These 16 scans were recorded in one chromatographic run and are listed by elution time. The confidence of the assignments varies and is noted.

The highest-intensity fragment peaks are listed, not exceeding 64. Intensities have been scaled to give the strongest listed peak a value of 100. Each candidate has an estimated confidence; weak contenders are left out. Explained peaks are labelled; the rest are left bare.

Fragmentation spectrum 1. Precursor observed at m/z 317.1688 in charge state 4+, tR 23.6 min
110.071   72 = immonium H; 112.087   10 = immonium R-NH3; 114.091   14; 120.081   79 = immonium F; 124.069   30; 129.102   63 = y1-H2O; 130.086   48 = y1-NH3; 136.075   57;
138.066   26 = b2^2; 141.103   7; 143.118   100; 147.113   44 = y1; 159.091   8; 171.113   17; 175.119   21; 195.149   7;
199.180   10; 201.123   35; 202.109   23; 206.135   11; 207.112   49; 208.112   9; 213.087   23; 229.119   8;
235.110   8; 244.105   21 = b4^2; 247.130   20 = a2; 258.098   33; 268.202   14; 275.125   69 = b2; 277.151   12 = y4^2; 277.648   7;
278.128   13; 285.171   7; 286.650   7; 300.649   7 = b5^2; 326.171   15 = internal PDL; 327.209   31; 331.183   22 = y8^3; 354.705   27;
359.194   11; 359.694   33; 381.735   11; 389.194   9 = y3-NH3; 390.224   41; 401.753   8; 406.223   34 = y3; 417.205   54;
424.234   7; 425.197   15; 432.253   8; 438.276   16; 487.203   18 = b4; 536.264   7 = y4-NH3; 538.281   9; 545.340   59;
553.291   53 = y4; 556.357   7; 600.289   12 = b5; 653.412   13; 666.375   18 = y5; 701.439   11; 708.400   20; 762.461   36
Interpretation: HHPDLIFCRK
Posterior probability: 99%
Could also be: none
Modified residues: none

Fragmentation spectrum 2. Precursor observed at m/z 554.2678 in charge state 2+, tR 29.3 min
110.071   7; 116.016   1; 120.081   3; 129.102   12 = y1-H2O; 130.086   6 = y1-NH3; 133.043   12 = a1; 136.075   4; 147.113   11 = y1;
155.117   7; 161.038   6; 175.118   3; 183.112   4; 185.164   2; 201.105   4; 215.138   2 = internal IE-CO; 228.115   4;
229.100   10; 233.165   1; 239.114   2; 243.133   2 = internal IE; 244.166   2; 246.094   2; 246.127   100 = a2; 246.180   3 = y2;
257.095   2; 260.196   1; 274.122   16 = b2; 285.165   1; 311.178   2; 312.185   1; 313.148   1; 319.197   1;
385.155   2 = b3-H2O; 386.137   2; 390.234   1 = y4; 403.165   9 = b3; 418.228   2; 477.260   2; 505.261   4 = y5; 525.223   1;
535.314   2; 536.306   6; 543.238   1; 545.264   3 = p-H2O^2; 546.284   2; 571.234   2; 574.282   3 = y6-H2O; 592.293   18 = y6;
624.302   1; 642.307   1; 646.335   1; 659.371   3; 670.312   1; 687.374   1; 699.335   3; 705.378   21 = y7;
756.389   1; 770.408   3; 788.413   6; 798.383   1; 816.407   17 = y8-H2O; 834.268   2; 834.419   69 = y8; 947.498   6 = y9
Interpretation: C[Carbamidomethyl]IELSS[Formyl]GSVK
Posterior probability: 45%
Could also be: C[Carbamidomethyl]IELSSGS[Formyl]VK, 40%; C[Carbamidomethyl]IELS[Formyl]SGSVK, 5%

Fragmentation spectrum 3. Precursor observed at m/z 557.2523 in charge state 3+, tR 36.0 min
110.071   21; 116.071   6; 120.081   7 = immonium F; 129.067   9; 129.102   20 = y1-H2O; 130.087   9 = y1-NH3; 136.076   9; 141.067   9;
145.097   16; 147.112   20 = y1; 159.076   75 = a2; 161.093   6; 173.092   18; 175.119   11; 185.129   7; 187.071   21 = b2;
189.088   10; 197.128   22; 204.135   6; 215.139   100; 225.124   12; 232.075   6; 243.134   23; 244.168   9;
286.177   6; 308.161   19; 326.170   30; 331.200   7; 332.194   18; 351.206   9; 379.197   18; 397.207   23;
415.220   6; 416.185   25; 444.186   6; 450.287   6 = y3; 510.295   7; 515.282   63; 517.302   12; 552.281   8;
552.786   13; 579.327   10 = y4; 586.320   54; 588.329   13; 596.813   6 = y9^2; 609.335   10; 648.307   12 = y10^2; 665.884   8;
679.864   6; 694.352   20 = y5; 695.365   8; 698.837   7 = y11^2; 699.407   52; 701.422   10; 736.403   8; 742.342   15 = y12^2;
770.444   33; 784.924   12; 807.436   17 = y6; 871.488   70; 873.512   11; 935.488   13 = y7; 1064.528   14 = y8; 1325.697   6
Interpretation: DASTCQEQLDEFRK
Posterior probability: 99%
Could also be: none
Modified residues: none

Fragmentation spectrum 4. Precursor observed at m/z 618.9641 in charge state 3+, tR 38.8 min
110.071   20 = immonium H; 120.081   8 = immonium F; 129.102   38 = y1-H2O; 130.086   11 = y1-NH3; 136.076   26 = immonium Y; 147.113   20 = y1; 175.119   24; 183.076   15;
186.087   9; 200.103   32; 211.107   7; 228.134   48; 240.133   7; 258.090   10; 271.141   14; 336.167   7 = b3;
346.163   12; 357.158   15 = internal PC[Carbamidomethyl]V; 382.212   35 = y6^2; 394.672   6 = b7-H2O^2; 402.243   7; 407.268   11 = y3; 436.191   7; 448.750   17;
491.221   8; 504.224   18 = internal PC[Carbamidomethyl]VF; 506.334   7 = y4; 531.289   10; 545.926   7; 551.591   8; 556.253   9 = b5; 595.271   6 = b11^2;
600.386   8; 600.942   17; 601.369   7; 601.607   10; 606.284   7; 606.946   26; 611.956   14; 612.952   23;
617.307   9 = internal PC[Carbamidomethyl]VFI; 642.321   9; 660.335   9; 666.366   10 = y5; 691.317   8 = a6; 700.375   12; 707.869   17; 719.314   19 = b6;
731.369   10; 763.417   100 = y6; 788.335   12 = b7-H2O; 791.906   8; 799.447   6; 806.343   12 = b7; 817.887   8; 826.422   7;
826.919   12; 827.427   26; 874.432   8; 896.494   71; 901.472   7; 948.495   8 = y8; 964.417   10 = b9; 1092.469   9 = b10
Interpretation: PTHYGYSTGQPC[Carbamidomethyl]VFIK
Posterior probability: 99%
Could also be: none
Modified residues: carbamidomethylation on C12

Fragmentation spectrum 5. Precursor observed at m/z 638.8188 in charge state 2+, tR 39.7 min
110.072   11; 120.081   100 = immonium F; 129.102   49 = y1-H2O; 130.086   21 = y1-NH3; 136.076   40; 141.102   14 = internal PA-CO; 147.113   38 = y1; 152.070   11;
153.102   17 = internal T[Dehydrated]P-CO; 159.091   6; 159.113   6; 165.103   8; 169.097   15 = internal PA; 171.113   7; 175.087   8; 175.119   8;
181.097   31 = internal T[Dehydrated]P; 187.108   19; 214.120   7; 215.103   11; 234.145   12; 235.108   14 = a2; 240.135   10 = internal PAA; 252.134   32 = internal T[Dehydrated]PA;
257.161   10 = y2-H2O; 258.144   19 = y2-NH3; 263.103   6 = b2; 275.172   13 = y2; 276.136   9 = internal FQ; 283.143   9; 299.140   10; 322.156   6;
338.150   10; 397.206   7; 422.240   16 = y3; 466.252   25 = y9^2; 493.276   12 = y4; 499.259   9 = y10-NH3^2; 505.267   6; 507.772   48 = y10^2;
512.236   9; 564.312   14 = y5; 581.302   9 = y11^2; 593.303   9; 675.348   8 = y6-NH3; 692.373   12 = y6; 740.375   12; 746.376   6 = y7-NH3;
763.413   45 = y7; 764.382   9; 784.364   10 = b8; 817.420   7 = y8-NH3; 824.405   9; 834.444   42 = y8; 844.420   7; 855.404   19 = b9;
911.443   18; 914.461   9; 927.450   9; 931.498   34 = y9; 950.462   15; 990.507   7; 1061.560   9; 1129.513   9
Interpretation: DFT[Dehydrated]PAAQAAFQK
Posterior probability: 90%
Could also be: none
Modified residues: dehydration on T3

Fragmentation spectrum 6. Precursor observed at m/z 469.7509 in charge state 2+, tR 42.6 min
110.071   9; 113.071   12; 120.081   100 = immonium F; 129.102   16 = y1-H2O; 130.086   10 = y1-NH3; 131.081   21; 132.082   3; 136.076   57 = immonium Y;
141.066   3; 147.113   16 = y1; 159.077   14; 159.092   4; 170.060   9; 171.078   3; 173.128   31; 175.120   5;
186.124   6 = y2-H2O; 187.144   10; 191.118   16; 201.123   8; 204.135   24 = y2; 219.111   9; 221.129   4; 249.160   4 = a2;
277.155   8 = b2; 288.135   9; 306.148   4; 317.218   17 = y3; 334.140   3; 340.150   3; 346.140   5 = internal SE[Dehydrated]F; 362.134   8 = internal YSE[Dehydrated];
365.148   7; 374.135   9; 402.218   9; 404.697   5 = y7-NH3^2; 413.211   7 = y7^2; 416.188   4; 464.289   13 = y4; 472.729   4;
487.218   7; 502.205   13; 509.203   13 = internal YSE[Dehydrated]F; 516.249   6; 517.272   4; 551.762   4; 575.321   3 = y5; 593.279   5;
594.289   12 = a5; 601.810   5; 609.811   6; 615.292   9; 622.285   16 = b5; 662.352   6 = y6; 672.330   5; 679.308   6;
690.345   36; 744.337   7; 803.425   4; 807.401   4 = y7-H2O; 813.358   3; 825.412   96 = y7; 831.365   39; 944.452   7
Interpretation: LYSE[Dehydrated]FLGK
Posterior probability: 45%
Could also be: LYS[Dehydrated]EFLGK, 45%

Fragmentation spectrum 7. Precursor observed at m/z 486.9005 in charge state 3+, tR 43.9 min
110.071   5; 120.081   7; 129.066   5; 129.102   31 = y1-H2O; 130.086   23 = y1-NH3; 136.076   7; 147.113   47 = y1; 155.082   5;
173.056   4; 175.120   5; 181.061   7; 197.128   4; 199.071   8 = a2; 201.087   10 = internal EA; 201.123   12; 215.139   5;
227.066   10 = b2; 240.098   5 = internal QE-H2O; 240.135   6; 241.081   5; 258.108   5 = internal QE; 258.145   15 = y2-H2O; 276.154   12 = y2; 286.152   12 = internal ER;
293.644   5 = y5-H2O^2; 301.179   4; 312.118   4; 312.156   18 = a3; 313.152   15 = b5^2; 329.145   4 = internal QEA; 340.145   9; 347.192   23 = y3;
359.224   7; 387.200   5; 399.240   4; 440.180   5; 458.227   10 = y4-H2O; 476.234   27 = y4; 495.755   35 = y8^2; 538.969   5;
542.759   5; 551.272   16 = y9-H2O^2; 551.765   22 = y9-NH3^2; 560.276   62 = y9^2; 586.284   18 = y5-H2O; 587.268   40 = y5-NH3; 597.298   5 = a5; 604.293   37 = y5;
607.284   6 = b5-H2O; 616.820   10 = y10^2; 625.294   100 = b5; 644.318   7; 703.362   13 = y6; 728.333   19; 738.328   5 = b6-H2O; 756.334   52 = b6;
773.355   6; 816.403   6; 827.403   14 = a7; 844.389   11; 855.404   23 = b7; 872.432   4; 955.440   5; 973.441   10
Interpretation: ED[Dehydrated]IERMVQEAEK
Posterior probability: 45%
Could also be: E[Dehydrated]DIERMVQEAEK, 35%; anything else, 20%

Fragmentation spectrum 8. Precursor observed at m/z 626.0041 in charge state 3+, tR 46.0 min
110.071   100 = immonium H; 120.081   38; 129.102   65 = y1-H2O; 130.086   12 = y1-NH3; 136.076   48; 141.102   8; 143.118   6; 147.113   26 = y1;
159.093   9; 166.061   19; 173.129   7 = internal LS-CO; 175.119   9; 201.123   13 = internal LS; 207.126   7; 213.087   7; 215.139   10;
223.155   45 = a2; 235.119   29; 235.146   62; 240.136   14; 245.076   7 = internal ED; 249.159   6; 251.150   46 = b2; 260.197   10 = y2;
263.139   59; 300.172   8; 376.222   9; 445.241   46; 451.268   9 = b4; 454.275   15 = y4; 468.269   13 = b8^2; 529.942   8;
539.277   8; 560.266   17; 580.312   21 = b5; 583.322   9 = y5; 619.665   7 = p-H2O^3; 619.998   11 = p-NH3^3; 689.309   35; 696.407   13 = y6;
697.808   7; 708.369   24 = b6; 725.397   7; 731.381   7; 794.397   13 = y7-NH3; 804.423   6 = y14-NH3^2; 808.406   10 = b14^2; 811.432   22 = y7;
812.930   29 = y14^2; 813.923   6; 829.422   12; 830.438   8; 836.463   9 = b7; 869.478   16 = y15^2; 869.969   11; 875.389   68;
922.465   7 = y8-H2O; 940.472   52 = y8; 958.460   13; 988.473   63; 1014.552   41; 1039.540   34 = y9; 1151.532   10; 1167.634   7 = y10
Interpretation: HLSLEQKVEDLEGHIK via the M+1 peak
Posterior probability: 99%
Could also be: none
Modified residues: none

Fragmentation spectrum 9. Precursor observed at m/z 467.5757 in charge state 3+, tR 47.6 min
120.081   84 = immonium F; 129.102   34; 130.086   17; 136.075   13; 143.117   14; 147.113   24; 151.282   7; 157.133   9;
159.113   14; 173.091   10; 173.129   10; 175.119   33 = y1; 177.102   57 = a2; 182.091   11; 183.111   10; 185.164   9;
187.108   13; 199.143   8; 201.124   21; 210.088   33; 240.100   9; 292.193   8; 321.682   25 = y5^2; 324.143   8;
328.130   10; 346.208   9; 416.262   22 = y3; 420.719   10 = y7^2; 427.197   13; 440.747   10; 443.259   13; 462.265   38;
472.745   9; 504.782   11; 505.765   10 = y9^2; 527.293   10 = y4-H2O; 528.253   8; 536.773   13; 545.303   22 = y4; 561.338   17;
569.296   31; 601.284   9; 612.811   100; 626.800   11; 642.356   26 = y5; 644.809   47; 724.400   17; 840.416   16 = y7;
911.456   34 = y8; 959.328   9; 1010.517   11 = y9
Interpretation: GFSVVADT[Dehydrated]PELQR
Posterior probability: 60%
Could also be: GFSVVAD[Dehydrated]TPELQR, 25%

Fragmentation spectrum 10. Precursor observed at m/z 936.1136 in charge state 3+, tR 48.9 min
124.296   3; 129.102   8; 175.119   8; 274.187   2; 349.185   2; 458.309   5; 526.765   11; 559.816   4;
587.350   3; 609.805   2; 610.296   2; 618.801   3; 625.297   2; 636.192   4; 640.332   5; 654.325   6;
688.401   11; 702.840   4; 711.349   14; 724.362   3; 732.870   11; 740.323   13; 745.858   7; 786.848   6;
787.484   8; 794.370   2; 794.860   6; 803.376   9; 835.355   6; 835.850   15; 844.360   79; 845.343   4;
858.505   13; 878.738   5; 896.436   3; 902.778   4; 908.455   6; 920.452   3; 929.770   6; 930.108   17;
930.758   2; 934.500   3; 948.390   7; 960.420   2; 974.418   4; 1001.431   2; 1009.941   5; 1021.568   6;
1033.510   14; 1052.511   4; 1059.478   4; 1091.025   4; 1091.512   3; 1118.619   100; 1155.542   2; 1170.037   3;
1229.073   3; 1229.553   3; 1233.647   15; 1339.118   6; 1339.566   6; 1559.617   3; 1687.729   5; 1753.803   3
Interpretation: not identified

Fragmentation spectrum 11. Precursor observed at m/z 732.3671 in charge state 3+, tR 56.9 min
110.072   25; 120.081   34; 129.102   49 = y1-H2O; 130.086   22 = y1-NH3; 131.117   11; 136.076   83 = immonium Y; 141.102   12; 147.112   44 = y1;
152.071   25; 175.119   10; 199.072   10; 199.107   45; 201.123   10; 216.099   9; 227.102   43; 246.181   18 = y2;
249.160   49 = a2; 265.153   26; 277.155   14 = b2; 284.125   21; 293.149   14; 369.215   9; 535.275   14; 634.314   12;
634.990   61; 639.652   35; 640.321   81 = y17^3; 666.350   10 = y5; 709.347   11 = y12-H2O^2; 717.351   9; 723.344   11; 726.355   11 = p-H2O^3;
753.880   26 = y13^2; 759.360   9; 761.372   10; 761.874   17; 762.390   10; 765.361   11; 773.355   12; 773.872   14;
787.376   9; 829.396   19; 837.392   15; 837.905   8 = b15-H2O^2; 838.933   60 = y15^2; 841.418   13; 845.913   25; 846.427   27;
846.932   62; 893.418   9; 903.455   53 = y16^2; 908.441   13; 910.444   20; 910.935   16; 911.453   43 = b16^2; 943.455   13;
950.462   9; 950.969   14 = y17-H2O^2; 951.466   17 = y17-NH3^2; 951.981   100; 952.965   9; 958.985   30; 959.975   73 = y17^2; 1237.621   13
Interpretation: LYP[Oxidation]EGLAQLARADDYEQVK
Posterior probability: 50%
Could also be: anything else, 50%

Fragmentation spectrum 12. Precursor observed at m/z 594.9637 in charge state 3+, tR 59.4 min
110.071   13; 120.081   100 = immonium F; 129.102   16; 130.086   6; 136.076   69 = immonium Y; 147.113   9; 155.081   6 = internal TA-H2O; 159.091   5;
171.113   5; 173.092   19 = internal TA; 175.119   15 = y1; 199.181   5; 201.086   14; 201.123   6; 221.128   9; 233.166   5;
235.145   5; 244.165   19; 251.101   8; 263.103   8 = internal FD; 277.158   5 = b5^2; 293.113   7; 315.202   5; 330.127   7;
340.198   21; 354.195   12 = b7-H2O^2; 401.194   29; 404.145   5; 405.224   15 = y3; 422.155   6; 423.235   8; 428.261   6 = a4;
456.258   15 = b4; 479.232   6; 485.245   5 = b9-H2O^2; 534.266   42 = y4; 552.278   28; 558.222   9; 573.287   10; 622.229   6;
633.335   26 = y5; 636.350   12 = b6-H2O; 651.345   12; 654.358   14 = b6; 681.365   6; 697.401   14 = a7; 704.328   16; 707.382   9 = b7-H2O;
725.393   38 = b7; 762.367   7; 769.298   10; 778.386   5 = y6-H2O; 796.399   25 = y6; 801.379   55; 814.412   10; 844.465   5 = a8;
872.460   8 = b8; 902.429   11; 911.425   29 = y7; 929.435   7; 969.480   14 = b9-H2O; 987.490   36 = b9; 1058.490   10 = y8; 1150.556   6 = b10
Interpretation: GRELPTAFDYVEFT[Dehydrated]R
Posterior probability: 55%
Could also be: GRELPTAFDYVE[Dehydrated]FTR, 25%; GRELPTAFD[Dehydrated]YVEFTR, 10%; anything else, 10%

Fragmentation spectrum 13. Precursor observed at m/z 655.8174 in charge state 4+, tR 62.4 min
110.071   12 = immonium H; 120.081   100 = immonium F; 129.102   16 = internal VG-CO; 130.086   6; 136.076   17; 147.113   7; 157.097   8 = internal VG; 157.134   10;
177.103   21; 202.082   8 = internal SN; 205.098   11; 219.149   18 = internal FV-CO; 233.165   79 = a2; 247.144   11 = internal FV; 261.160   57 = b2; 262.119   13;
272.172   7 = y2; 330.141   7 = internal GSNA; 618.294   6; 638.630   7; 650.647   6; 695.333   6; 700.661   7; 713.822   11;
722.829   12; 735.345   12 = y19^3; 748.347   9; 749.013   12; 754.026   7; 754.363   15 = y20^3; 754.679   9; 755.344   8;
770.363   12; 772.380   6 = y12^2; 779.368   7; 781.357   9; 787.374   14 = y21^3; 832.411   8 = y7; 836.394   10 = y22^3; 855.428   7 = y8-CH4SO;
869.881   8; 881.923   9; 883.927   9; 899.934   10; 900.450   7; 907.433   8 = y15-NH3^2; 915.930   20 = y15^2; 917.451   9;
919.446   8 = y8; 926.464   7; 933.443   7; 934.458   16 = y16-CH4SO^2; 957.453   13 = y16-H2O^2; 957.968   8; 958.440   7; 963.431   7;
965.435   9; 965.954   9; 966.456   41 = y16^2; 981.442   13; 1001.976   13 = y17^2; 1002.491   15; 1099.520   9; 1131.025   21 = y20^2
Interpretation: IFVGSNATGTELRHW[Dioxidation]SDM[Oxidation]LANPR
Posterior probability: 80%
Could also be: anything else, 20%

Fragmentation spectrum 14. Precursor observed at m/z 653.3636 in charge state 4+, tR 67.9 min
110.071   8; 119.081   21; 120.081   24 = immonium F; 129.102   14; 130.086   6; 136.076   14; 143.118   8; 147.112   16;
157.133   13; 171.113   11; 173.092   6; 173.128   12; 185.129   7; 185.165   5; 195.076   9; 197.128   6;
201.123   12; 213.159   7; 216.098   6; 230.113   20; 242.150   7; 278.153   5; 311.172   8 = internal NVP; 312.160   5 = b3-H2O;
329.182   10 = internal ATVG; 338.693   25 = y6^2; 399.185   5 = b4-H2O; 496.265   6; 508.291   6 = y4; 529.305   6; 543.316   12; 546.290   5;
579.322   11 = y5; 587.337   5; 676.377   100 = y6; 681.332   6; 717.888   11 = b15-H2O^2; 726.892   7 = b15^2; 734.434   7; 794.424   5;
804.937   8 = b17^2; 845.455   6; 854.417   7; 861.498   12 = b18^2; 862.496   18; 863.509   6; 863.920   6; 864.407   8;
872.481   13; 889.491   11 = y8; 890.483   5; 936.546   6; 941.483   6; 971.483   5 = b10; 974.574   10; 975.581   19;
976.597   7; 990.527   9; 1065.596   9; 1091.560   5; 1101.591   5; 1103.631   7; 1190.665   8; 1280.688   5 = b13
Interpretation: ESLSGQAAARPLVATVGLNVPASVRF
Posterior probability: 90%
Could also be: none
Modified residues: none

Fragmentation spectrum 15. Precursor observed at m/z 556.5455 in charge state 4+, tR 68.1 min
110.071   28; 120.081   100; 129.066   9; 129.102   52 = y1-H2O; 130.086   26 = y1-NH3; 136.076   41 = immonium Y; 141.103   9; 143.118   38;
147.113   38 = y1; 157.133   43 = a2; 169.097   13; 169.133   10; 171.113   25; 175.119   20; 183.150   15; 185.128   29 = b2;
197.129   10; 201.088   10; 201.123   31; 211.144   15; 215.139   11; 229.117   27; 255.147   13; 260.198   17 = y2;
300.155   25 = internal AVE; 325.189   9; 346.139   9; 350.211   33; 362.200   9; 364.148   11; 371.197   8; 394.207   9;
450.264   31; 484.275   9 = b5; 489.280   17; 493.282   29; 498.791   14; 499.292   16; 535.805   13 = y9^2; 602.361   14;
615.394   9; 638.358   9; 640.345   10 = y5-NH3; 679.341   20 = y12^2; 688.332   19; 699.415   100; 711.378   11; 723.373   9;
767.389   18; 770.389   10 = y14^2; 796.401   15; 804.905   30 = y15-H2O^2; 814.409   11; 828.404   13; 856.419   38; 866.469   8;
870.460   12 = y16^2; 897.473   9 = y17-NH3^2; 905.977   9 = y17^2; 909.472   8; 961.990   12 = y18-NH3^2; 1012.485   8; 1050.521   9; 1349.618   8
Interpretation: LAVEALSS[Dehydrated]LDGDLSGRYYALK
Posterior probability: 35%
Could also be: anything else, 65%

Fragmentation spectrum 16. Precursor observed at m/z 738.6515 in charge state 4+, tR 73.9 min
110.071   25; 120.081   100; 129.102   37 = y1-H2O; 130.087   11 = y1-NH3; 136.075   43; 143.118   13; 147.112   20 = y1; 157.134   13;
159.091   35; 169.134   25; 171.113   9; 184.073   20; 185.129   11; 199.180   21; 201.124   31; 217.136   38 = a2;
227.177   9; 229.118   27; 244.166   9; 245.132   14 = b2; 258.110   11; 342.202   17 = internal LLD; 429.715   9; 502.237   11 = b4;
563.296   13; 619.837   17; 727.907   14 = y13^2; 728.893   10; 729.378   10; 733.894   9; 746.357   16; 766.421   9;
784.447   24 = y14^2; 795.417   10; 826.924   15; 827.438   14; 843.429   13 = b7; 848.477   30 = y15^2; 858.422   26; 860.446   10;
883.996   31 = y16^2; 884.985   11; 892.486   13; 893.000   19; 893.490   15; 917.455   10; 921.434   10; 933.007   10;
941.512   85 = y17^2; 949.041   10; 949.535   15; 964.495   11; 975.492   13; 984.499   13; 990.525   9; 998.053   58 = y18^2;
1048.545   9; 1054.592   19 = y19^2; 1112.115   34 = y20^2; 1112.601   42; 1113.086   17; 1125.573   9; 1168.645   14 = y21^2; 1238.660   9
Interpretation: LMEQLLDILDAQLQALRPIERESAGK via the M+1 peak
Posterior probability: 75%
Could also be: LMEQ[Deamidated]LLDILDAQLQALRPIERESAGK, 15%

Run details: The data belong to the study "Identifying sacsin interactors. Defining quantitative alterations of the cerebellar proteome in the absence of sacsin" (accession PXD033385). Species listed for the study: Homo sapiens and Mus musculus. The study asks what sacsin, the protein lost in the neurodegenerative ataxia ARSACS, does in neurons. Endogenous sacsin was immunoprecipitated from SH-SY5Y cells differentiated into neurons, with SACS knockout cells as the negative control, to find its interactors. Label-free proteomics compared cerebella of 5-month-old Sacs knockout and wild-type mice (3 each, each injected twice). The sample: strain: C57BL/6; material: cerebellum; genotype: wild type; extract: whole tissue lysate (8 M urea); method: Orbitrap Exploris 480. Digestion protease: trypsin. How were the ions fragmented? By HCD.